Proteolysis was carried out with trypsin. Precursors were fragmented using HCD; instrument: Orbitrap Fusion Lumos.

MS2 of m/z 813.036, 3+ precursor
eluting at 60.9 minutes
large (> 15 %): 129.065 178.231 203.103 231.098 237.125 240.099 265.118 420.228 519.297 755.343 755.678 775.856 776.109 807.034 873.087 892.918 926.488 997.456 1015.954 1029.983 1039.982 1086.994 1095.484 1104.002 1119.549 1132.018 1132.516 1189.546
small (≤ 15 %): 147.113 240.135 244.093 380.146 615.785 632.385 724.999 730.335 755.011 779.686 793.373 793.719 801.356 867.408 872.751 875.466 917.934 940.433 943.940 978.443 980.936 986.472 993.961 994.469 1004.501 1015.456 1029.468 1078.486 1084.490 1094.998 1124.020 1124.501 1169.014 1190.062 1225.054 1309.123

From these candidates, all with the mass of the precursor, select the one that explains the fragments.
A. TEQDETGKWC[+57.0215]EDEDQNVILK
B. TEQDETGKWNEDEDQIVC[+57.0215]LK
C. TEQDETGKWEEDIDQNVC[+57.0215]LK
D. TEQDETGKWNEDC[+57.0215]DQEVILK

Answer: B
The number of matched b and y ions is 6 for A, 12 for B, 8 for C and 8 for D.

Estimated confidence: near certain, 99%
Annotated peaks:
147.113 y1
203.103 a2
231.098 b2
420.228 y3
519.297 y4
615.785 y10-H2O^2
632.385 y5
807.034 precursor-H2O^3
867.408 y14^2
875.466 y7
917.934 y15^2
1004.501 y8
1039.982 y17^2
1094.998 y18-H2O^2
1095.484 y18-NH3^2
1104.002 y18^2
1119.549 y9